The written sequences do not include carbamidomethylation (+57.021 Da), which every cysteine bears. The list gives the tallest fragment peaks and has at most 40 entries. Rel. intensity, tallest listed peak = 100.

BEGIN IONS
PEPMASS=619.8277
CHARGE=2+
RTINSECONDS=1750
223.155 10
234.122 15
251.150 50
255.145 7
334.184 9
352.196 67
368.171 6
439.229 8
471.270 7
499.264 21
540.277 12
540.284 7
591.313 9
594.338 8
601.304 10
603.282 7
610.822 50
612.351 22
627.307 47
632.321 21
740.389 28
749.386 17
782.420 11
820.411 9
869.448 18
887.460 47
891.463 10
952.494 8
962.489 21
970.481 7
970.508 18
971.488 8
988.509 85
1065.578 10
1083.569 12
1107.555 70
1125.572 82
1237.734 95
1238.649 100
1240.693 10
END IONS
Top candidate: IHTFISTSPVH (99%)
Formula: C57H87N15O16; Share of listed intensity explained: 75%; Backbone bonds with an ion: 10 of 10; From protein: 2-isopropylmalate synthase (leuA, B8H607); Protein positions: 106-116; Protein's organism: Caulobacter vibrioides; Peptide ends: one end was not made by the enzyme
Assignments: 255.145 y_2, 439.229 y_4, 540.277 y_5, 627.307 y_6, 740.389 y_7, 988.509 y_9, 1125.572 y_10, 251.150 b_2, 352.196 b_3, 499.264 b_4, 612.351 b_5, 887.460 b_8, 1083.569 b_10, 970.508 y_9-H2O, 1107.555 y_10-H2O, 334.184 b_3-H2O, 594.338 b_5-H2O, 782.420 b_7-H2O, 869.448 b_8-H2O, 1065.578 b_10-H2O, 223.155 a_2, 471.270 a_4, 610.822 precursor-H2O++, 1238.649 precursor

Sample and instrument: The sample derives from Caulobacter vibrioides NA1000. Washed cell pellets lysed by pressure disruption with 0.01% SDS; FASP with DTT/iodoacetamide and overnight trypsin digestion; nanoElute C18 25 cm nano-LC coupled to timsTOF Pro, DDA-PASEF, Mascot search. Sample details: strain: NA1000; material: whole cells. Proteins were proteolysed with trypsin. MS/MS acquired on timsTOF Pro.